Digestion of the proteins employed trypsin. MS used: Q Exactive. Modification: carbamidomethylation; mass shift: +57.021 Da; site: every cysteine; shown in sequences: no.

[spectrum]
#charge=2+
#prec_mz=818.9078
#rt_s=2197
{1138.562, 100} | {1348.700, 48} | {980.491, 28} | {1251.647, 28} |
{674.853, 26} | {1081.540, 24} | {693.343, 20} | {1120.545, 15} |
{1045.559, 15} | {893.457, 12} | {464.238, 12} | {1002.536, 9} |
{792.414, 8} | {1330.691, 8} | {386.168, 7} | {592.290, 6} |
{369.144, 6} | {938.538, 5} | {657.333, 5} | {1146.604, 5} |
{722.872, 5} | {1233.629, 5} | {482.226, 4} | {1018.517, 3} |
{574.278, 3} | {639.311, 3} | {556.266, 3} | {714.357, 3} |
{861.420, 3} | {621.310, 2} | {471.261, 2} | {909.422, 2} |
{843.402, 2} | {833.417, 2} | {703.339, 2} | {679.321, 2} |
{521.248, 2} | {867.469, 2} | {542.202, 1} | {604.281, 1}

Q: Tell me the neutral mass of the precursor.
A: Computed: 1635.801 Da. Method: (m/z − 1.00728) × 2.

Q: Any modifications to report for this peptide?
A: No.

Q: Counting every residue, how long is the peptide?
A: A total of 15 residues.

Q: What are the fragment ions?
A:
464.24 → y3
592.29 → y4
693.34 → y5
792.41 → y6
893.46 → y7
980.49 → y8
1081.54 → y9
1138.56 → y10
1251.65 → y11
1348.70 → y12
674.85 → y12 2+
386.17 → b4
1120.55 → y10-H2O
1233.63 → y11-H2O
1330.69 → y12-H2O
722.87 → y13-H2O 2+
369.14 → b4-NH3
482.23 → b5-NH3
639.31 → b7-H2O

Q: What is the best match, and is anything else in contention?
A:
* SSNPLGTSTVTQWMK, 99%

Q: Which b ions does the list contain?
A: b4.

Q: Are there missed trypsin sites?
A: Zero missed sites.

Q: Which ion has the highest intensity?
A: m/z 1138.562 is identified as y10, representing the last 10 residues (GTSTVTQWMK), charge 1+.

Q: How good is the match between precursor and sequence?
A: By calculation the m/z is 818.9036, which means an error of +5.1 ppm.